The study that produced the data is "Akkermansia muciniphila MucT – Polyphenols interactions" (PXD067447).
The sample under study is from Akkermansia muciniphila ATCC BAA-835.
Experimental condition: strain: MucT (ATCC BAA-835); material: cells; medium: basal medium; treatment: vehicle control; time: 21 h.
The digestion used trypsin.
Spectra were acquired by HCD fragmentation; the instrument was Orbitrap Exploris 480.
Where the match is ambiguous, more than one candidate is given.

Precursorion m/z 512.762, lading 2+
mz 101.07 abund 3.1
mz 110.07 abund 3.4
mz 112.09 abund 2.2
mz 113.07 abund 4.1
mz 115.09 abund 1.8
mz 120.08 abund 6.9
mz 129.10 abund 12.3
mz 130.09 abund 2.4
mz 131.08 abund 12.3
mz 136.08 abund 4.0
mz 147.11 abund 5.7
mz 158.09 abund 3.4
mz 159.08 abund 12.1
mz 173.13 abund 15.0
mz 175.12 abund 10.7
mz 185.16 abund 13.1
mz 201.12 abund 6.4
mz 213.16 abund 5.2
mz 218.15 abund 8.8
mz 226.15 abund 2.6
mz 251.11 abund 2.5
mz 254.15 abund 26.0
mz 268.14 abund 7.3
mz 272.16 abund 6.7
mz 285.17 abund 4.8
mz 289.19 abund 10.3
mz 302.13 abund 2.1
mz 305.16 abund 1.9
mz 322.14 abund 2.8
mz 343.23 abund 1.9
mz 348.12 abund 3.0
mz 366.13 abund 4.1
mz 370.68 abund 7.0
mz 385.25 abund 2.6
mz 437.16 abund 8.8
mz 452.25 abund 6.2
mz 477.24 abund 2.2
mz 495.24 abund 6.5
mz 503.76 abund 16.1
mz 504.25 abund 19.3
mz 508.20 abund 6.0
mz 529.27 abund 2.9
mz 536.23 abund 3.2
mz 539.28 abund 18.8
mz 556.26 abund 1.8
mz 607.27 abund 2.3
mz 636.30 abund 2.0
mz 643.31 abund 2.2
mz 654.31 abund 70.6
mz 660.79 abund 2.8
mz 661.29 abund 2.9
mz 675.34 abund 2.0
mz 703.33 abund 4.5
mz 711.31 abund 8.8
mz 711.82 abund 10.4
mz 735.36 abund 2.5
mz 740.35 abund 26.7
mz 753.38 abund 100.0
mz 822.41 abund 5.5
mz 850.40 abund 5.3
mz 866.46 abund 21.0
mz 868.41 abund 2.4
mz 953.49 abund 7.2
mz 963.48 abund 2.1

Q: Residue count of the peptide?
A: It has 7 residues.

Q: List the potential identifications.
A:
1) QRPC[Propionamide]FFR (90%)

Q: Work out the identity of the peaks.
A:
a1: 101.07
R-NH3 immonium: 112.09
F immonium: 120.08
y1-NH3: 158.09
y1: 175.12
b2-NH3: 268.14
b2: 285.17
y2-NH3: 305.16
y5^2: 370.68
parent-H2O^2: 503.76
parent-NH3^2: 504.25
b4: 556.26
y4: 643.31
a5: 675.34
b5: 703.33
y5: 740.35
a6: 822.41
b6: 850.40

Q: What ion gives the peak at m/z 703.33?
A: It is b5 at m/z 703.33: the first 5 residues (QRPCF), charge 1+.

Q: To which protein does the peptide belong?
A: ABC transporter permease (Amuc_0182, B2ULY2), residues 117 to 123.